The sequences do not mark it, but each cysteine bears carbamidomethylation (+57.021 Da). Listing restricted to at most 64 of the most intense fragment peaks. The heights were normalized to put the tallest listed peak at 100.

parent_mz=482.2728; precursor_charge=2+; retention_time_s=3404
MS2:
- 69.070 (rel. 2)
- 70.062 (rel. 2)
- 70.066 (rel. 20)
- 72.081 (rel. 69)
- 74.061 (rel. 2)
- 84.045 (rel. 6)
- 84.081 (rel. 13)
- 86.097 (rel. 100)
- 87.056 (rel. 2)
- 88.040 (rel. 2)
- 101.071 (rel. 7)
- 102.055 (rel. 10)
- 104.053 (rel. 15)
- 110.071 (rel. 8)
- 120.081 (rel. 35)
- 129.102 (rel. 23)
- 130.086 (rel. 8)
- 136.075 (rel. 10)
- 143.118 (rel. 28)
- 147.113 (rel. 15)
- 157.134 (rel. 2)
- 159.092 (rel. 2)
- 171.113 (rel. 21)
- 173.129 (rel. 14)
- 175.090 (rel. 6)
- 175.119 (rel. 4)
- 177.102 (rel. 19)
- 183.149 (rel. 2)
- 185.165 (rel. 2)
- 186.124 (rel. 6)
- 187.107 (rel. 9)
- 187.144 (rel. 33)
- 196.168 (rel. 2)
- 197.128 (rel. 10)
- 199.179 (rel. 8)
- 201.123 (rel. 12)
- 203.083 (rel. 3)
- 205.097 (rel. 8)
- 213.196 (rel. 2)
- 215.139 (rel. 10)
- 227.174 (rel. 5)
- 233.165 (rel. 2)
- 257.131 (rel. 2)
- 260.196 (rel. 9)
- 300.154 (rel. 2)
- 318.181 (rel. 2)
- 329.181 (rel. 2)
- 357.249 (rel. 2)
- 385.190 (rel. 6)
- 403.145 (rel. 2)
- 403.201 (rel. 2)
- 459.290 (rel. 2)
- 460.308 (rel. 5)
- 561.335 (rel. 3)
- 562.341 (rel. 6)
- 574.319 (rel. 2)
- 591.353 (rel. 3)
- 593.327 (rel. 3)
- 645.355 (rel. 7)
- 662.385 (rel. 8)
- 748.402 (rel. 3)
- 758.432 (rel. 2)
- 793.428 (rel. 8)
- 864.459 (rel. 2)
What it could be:
1) VAMAMSILK: secure
Mods: none
Precursor mass error: +1.8 ppm
Intensity explained: 60%
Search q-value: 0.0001
Observed mass: 962.531 Da
Order not shown by the fragments: S6-I7
Annotated peaks:
| m/z | ion |
|---|---|
| 72.08 | immonium V |
| 84.08 | immonium K-NH3 |
| 86.10 | immonium L/I |
| 104.05 | immonium M |
| 129.10 | y(1)-H2O |
| 130.09 | y(1)-NH3 |
| 143.12 | a(2) |
| 147.11 | y(1) |
| 171.11 | b(2) |
| 173.13 | int. SI-CO |
| 175.09 | int. AM-CO |
| 199.18 | int. IL-CO |
| 201.12 | int. SI |
| 203.08 | int. AM |
| 227.17 | int. IL |
| 260.20 | y(2) |
| 403.20 | int. AMSI |
| 460.31 | y(4) |
| 574.32 | y(5)-NH3 |
| 591.35 | y(5) |
| 645.36 | y(6)-NH3 |
| 662.39 | y(6) |
| 793.43 | y(7) |
| 864.46 | y(8) |

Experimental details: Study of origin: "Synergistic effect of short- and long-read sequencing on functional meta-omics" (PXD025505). The sample: organism: human gut metagenome; material: feces; clinical group: healthy; extract: protein fraction from sequential DNA/RNA/protein extraction, in-gel tryptic digest. Digestion protease: trypsin. Instrument for these spectra: Q Exactive HF.